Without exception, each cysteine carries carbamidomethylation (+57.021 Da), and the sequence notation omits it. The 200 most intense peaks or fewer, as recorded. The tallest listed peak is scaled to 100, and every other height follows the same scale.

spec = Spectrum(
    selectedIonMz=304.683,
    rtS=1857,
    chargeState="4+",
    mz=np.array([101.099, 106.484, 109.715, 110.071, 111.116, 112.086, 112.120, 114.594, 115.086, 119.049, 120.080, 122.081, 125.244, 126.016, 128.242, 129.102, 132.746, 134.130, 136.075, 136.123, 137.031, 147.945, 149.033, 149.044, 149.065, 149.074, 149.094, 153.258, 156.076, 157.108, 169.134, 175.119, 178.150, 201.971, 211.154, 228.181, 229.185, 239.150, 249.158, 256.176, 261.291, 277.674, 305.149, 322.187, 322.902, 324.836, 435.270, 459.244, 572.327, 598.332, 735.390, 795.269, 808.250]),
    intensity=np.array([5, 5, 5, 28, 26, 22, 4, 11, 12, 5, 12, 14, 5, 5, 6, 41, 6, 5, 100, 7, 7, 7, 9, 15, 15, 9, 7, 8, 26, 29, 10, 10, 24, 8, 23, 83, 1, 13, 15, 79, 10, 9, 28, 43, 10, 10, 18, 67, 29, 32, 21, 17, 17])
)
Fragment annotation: 156.076 [y1 +H], 459.244 [y3 +FR], 572.327 [y4 +I], 735.390 [y5 +Y], 256.176 [b2 +RV], 239.150 [b2-NH3], 120.080 [b2-NH3++], 228.181 [a2], 110.071 [imm. H], 112.086 [imm. R-NH3], 136.075 [imm. Y], 229.185 [a2 isotope]
ID: RVPKYIFRH
Reliability: confident
Monoisotopic mass: 1214.7036 Da; Matched intensity: 47%; Bonds covered: 5 of 8; Protein match: 5-aminolevulinate synthase, non-specific, mitochondrial (ALAS1, P13196); Residues: 350-358; Measured neutral mass: 1214.703 Da; Residues whose order the peaks leave open: R1-V2, P3-K4, F7-R8

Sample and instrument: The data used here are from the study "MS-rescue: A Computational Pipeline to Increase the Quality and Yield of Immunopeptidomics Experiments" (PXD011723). Species sampled: Homo sapiens. The experiment did not involve protease digestion of the sample. Recorded on Orbitrap Fusion Lumos.